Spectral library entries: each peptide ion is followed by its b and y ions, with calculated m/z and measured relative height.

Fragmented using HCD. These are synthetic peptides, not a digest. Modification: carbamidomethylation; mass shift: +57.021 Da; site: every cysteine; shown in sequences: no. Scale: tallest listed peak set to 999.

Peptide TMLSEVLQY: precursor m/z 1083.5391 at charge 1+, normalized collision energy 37
182.081 49 y1
233.095 999 b2
310.140 48 y2
346.180 324 b3
423.224 10 y3
433.212 129 b4
562.254 108 b5
661.323 42 b6

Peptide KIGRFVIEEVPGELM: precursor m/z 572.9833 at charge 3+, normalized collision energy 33
150.058 999 y1
242.186 26 b2
263.142 399 y2
407.769 26 b7^2
472.290 69 b8^2
536.811 507 b9^2
546.259 86 y5
586.345 708 b10^2
634.872 44 b11^2
663.382 196 b12^2
701.446 43 b6
727.904 399 b13^2
784.446 55 b14^2
814.530 63 b7
943.572 60 b8
1072.615 306 b9
1171.683 622 b10
1454.800 40 b13

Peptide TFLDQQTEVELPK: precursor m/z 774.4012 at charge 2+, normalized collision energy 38
147.113 146 y1
244.166 999 y2
249.123 759 b2
357.250 186 y3
362.207 47 b3
408.229 3 y7^2
477.234 38 b4
486.292 120 y4
536.288 3 y9^2
585.361 86 y5
605.293 12 b5
714.403 45 y6
733.352 8 b6
815.451 87 y7
834.399 2 b7
943.509 41 y8
1062.510 2 b9
1071.568 20 y9
1186.595 48 y10
1299.679 22 y11

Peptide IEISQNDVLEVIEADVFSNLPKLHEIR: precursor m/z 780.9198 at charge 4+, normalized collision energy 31
175.119 151 y1
243.134 834 b2
288.203 149 y2
356.218 187 b3
417.246 50 y3
443.250 56 b4
554.305 67 y4
560.335 54 y9^2
571.309 186 b5
603.851 87 y10^2
667.389 84 y5
677.385 329 y11^2
726.920 285 y12^2
774.434 67 y20^3
784.433 382 y13^2
800.378 163 b7
819.952 751 y14^2
884.473 999 y15^2
892.536 285 y7
899.447 294 b8
941.015 731 y16^2
990.549 299 y17^2
1012.531 136 b9
1055.071 258 y18^2
1111.613 188 y19^2
1141.573 262 b10
1206.695 86 y10
1240.642 117 b11

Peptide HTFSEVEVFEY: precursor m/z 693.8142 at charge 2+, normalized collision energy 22
182.081 262 y1
311.124 171 y2
386.182 15 b3
415.688 97 b7^2
458.192 183 y3
465.222 346 b8^2
538.756 237 b9^2
557.261 36 y4
602.257 34 b5
603.277 85 b10^2
686.303 25 y5
701.325 139 b6
830.368 436 b7
929.436 999 b8
1076.505 417 b9
1205.547 240 b10

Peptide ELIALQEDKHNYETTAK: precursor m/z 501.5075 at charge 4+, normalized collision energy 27
147.113 38 y1
218.150 15 y2
243.134 42 b2
319.198 15 y3
402.863 4 y10^3
413.701 10 y7^2
420.245 39 y4
482.230 35 y8^2
488.564 112 y12^3
526.258 419 y13^3
546.278 72 y9^2
549.288 48 y5
549.937 999 y14^3
587.632 362 y15^3
603.791 58 y10^2
625.327 9 y16^3
668.312 220 y11^2
712.351 39 y6
732.342 327 y12^2
788.884 176 y13^2
824.402 143 y14^2
826.394 42 y7
963.453 27 y8
1091.548 3 y9

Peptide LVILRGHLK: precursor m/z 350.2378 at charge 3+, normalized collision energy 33
147.113 999 y1
213.160 224 b2
260.197 358 y2
362.235 121 y6^2
395.258 60 b7^2
418.777 589 y7^2
454.277 83 y4
468.311 275 y8^2
610.378 163 y5
723.462 583 y6
789.509 167 b7
836.547 150 y7

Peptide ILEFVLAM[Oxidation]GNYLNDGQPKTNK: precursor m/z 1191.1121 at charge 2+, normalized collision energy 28
227.175 160 b2
261.156 88 y2
356.218 226 b3
362.203 275 y3
503.286 225 b4
587.351 999 y5
602.355 491 b5
715.439 168 b6
772.431 515 y7
786.476 173 b7
833.896 133 y15^2
887.458 134 y8
890.438 289 y16^2
933.511 147 b8
939.973 130 y17^2
1001.501 284 y9
1013.507 126 y18^2
1078.028 187 y19^2
1104.576 102 b10
1114.585 157 y10
1134.570 92 y20^2
1267.639 115 b11
1277.648 148 y11
1391.691 91 y12
1448.713 487 y13
1595.748 328 y14
1666.785 392 y15
1779.869 323 y16

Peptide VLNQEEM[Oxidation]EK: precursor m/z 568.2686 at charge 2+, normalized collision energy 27
147.113 30 y1
213.160 491 b2
276.155 28 y2
327.203 104 b3
405.171 28 y6^2
423.191 62 y3
455.261 39 b4
462.192 415 y7^2
518.734 240 y8^2
552.233 127 y4
584.304 25 b5
681.276 267 y5
713.346 9 b6
809.335 210 y6
860.382 41 b7
923.378 999 y7
989.424 13 b8
1036.462 99 y8

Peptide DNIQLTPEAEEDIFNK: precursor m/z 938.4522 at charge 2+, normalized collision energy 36
147.113 36 y1
230.077 999 b2
261.156 139 y2
343.161 326 b3
408.224 163 y3
471.220 110 b4
521.308 122 y4
584.304 51 b5
596.280 23 y10^2
636.335 99 y5
685.352 20 b6
765.378 72 y6
894.420 49 y7
965.457 84 y8
1094.500 29 y9
1191.553 302 y10
1292.600 74 y11
1405.685 30 y12

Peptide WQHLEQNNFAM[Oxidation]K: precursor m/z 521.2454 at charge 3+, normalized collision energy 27
147.113 257 y1
256.630 52 y4^2
294.148 318 y2
313.652 70 y5^2
315.145 75 b2
347.669 260 b5^2
365.185 970 y3
370.673 64 y6^2
411.698 166 b6^2
434.703 93 y7^2
452.204 347 b3
468.720 165 b7^2
499.224 53 y8^2
512.254 999 y4
525.741 291 b8^2
555.766 22 y9^2
565.288 168 b4
599.275 94 b9^2
624.296 154 y10^2
626.297 609 y5
634.794 22 b10^2
688.325 155 y11^2
694.331 382 b5
708.312 71 b11^2
740.340 517 y6
822.389 221 b6
868.398 147 y7
936.432 145 b7
997.441 22 y8
1050.475 98 b8
1110.525 15 y9